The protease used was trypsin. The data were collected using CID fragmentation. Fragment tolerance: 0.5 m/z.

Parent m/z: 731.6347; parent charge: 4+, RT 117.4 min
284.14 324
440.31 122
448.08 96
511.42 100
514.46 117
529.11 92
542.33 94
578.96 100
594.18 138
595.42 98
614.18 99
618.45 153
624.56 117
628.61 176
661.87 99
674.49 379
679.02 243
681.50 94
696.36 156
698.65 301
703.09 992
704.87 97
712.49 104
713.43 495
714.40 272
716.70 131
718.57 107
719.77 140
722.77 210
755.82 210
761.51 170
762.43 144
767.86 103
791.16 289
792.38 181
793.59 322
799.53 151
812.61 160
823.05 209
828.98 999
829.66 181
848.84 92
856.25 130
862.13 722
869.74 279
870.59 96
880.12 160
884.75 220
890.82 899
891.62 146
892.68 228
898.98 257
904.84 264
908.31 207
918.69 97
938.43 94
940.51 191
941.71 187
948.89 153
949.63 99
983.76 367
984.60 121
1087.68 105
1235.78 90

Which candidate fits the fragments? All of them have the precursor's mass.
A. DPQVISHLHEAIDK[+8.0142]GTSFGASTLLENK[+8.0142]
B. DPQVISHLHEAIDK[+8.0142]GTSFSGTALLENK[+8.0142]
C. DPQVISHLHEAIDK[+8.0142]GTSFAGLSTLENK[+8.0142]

DPQVISHLHEAIDK[+8.0142]GTSFGASTLLENK[+8.0142] (A). Matched b and y fragment ions: 27 for A, 24 for B and 25 for C.

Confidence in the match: confident
Matched peaks: b4 440.31 | y4 511.42 | b9(2+) 514.46 | b10(2+) 578.96 | y5 624.56 | y19(3+) 679.02 | y20(3+) 716.70 | y7 812.61 | y23(3+) 828.98 | y16(2+) 848.84 | y24(3+) 862.13 | y17(2+) 884.75 | y9 940.51 | y18(2+) 948.89 | b18-H2O(2+) 983.76 | y10 1087.68